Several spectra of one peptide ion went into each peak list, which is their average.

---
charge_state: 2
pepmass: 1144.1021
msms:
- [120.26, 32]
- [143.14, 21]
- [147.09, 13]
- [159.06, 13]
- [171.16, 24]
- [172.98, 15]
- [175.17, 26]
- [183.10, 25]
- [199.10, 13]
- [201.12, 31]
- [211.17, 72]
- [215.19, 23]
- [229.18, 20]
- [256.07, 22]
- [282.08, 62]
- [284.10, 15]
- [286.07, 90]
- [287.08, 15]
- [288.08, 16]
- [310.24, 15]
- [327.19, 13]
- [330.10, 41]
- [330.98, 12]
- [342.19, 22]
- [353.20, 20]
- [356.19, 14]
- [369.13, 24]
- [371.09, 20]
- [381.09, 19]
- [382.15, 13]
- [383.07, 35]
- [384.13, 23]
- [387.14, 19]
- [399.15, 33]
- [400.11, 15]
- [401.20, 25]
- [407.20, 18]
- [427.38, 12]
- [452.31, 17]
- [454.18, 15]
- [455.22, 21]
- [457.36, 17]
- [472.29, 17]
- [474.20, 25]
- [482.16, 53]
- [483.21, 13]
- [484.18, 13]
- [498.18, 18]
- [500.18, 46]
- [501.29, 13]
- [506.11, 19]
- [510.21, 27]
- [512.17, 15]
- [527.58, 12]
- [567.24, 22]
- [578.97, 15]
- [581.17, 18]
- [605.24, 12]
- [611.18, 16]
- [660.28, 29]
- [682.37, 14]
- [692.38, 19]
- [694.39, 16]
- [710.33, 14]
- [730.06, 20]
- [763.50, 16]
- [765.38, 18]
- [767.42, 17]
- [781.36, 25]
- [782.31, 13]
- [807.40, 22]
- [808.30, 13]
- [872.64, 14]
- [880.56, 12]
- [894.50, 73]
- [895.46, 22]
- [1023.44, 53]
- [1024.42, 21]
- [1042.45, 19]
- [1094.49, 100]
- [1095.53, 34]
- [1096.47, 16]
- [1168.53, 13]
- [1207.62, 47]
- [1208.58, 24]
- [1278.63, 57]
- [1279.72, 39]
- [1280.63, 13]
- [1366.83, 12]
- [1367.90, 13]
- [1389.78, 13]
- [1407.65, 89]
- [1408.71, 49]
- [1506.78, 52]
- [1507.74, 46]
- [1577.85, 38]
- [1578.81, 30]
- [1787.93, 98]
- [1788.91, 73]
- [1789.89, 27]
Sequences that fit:
1. AVDLTPLAVEAIAESFGEWLR (secure)
Mods: none
Molecular formula: C105H163N25O32
Monoisotopic mass: 2286.1896 Da
Matched intensity: 57%
Order not fixed by the main ion series: A1-V2, P6-L7, G17-E18
Annotated peaks: {"143.14": "a2", "159.06": "immonium W", "171.16": "b2", "175.17": "y1", "286.07": "b3", "288.08": "y2", "381.09": "b4-H2O", "399.15": "b4", "472.29": "a5", "474.20": "y3", "482.16": "b5-H2O", "483.21": "b5-H2O 13C", "500.18": "b5", "501.29": "b5 13C", "660.28": "y5", "682.37": "a7", "692.38": "b7-H2O", "710.33": "b7", "763.50": "b8-H2O", "781.36": "b8", "782.31": "b8 13C", "807.40": "y6", "808.30": "y6 13C", "880.56": "b9", "894.50": "y7", "895.46": "y7 13C", "1023.44": "y8", "1024.42": "y8 13C", "1094.49": "y9", "1095.53": "y9 13C", "1207.62": "y10", "1208.58": "y10 13C", "1278.63": "y11", "1279.72": "y11 13C", "1407.65": "y12", "1408.71": "y12 13C", "1506.78": "y13", "1507.74": "y13 13C", "1577.85": "y14", "1578.81": "y14 13C", "1787.93": "y16", "1788.91": "y16 13C"}

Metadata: In terms of species, the sample is from Zea mays. Fragmentation by HCD. Fragments were measured at unit resolution, so match them within 0.5 m/z.